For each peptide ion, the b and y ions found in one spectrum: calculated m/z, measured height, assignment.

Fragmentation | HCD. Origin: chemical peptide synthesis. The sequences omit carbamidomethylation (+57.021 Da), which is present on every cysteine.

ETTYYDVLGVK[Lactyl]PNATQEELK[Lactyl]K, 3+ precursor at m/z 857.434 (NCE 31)
147.113 293 y1
347.229 124 y2
460.313 114 y3
495.209 38 b4
566.796 19 y9^2
589.356 93 y4
615.322 363 y10^2
715.380 353 y11^2
718.398 152 y5
719.859 88 b12^2
773.299 22 b6
793.425 13 y13^2
812.399 96 b14^2
846.457 85 y6
872.367 142 b7
947.504 305 y7
985.451 63 b8
1018.542 298 y8
1042.473 47 b9
1132.584 97 y9
1141.541 85 b10
1212.594 352 b20^2
1229.637 999 y10
1341.657 28 b11
1429.753 16 y11

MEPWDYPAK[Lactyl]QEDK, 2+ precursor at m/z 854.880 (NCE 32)
147.113 152 y1
261.090 181 b2
262.140 105 y2
358.143 38 b3
391.182 92 y3
444.227 26 y7^2
519.241 147 y4
544.222 2 b4
659.249 8 b5
659.792 17 b10^2
676.312 77 y10^2
719.357 112 y5
724.838 478 y11^2
790.394 245 y6
822.313 15 b6
887.447 999 y7
1050.510 283 y8
1165.537 410 y9
1318.577 9 b10
1351.616 225 y10
1448.669 106 y11

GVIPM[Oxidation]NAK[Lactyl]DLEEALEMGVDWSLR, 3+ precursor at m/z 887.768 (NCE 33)
157.097 83 b2
175.119 252 y1
270.181 230 b3
288.203 125 y2
375.235 137 y3
561.314 513 y4
628.813 62 b11^2
676.341 361 y5
693.334 55 b12^2
699.349 38 b7
775.410 220 y6
832.431 999 y7
899.466 54 b8
963.472 688 y8
1014.492 78 b9
1074.518 115 y18^2
1092.514 570 y9
1127.577 88 b10
1187.551 162 b21^2
1196.562 31 y20^2
1205.598 281 y10
1256.619 48 b11
1276.635 80 y11
1385.662 70 b12
1405.678 57 y12
1456.699 130 b13

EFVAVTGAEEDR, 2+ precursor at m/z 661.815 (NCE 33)
175.119 231 y1
277.118 475 b2
290.146 86 y2
376.187 217 b3
389.172 17 y7^2
419.188 61 y3
447.224 119 b4
546.292 12 b5
548.231 49 y4
619.268 66 y5
676.290 437 y6
777.337 999 y7
876.406 484 y8
947.443 776 y9
1046.511 265 y10
1193.580 13 y11

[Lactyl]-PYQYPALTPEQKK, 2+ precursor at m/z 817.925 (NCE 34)
147.113 62 y1
170.081 706 b1
275.208 22 y2
333.145 406 b2
403.266 35 y3
461.203 270 b3
506.295 80 y9^2
532.309 17 y4
587.827 24 y10^2
624.266 88 b4
629.362 467 y5
730.409 164 y6
843.493 87 y7
914.531 95 y8
1011.583 999 y9
1174.647 235 y10
1302.705 20 y11
1465.769 28 y12

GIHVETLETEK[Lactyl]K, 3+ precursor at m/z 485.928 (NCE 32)
147.113 508 y1
171.113 91 b2
238.639 25 y3^2
268.645 15 b5^2
289.163 159 y4^2
308.172 364 b3
319.169 140 b6^2
347.229 826 y2
375.711 30 b7^2
407.240 281 b4
476.271 326 y3
490.756 7 b9^2
525.272 4 y8^2
536.283 375 b5
577.319 999 y4
637.330 912 b6
643.335 7 y10^2
655.335 52 b11^2
706.362 713 y5
750.414 138 b7
819.446 87 y6
879.457 28 b8
980.505 10 b9

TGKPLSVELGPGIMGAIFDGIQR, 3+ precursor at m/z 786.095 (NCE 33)
159.076 27 b2
175.119 189 y1
249.158 19 b5^2
287.171 64 b3
303.178 61 y2
406.729 37 b8^2
416.262 28 y3
473.283 670 y4
497.308 57 b5
568.819 29 b12^2
584.340 68 b6
588.310 248 y5
625.361 27 b13^2
683.409 93 b7
687.864 30 y13^2
716.374 23 y14^2
735.378 707 y6
812.451 141 b8
848.462 411 y7
919.500 185 y8
925.535 125 b9
976.521 999 y9
982.557 173 b10
1107.562 706 y10
1136.631 232 b12
1220.646 72 y11
1249.715 92 b13
1277.667 70 y12
1374.720 65 y13
1431.741 49 y14
1508.814 29 b16

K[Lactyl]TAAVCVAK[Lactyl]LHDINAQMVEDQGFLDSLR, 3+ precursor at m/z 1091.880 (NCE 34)
175.119 631 y1
302.171 409 b2
373.208 877 b3
375.235 615 y3
444.245 259 b4
935.495 999 y8
1050.521 349 y9
1179.564 703 y10
1278.632 608 y11
1409.673 528 y12

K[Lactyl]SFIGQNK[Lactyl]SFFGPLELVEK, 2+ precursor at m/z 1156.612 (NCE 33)
147.113 580 y1
276.155 180 y2
288.155 298 b2
375.224 157 y3
435.224 999 b3
488.308 230 y4
516.292 79 y9^2
617.350 105 y5
827.487 209 y7
847.431 110 b7
884.509 450 y8
1031.577 312 y9
1178.646 236 y10
1265.678 294 y11
1579.837 126 y13
1764.917 260 y15

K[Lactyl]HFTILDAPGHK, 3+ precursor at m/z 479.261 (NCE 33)
147.113 131 y1
219.627 143 y4^2
255.145 41 y5^2
284.172 234 y2
293.653 24 b4^2
338.182 653 b2
341.193 148 y3
369.201 22 y7^2
406.737 20 b6^2
438.246 999 y4
464.250 54 b7^2
485.251 364 b3
509.283 351 y5
586.298 562 b4
624.310 628 y6
699.382 461 b5
737.394 223 y7
812.466 55 b6
927.493 134 b7
998.531 20 b8

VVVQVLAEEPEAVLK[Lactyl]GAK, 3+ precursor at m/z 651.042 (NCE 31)
147.113 211 y1
199.144 461 b2
218.150 129 y2
275.171 280 y3
298.213 137 b3
344.224 31 y6^2
426.271 254 b4
475.287 350 y4
492.790 999 y9^2
525.340 343 b5
588.372 602 y5
638.424 70 b6
657.351 80 y12^2
687.440 423 y6
709.461 107 b7
758.477 677 y7
838.503 119 b8
867.488 7 b16^2
887.520 391 y8
967.546 60 b9
984.572 729 y9
1113.615 46 y10
1242.658 102 y11
1264.678 12 b12
1313.695 32 y12
1426.779 21 y13
1525.847 5 y14

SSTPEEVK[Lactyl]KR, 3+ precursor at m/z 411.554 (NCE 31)
152.111 7 y2^2
175.071 146 b2
175.119 219 y1
252.169 14 y3^2
276.119 3 b3
301.703 27 y4^2
303.214 39 y2
366.224 33 y5^2
373.172 4 b4
430.745 116 y6^2
479.272 999 y7^2
503.330 94 y3
529.796 326 y8^2
573.312 53 y9^2
602.398 65 y4
631.257 1 b6
731.441 168 y5
860.484 137 y6
957.536 53 y7

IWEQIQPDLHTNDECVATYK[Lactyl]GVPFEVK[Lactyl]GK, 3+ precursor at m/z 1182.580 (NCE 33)
147.113 71 y1
204.134 81 y2
300.171 320 b2
404.250 280 y3
429.213 81 b3
503.319 210 y4
557.272 155 b4
632.361 78 y5
670.356 65 b5
876.483 999 y7
975.551 58 y8
1032.572 250 y9
1232.688 110 y10
1395.752 101 y11
1475.728 107 b12
1496.800 68 y12
1567.837 79 y13

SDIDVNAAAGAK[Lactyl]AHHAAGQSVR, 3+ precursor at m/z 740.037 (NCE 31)
175.119 387 y1
203.066 215 b2
274.187 26 y2
316.150 188 b3
361.219 88 y3
431.177 545 b4
481.749 72 y9^2
546.299 118 y5
617.326 302 y11^2
617.337 302 y6
644.289 55 b6
681.355 339 y13^2
688.374 282 y7
716.874 361 y14^2
752.392 428 y15^2
787.911 637 y16^2
825.433 248 y8
836.906 116 b17^2
844.932 999 y17^2
857.400 35 b9
865.416 71 b18^2
894.467 14 y18^2
951.980 184 y19^2
962.492 127 y9
1033.529 366 y10
1233.645 24 y11
1361.703 46 y13
1432.740 121 y14
1503.777 22 y15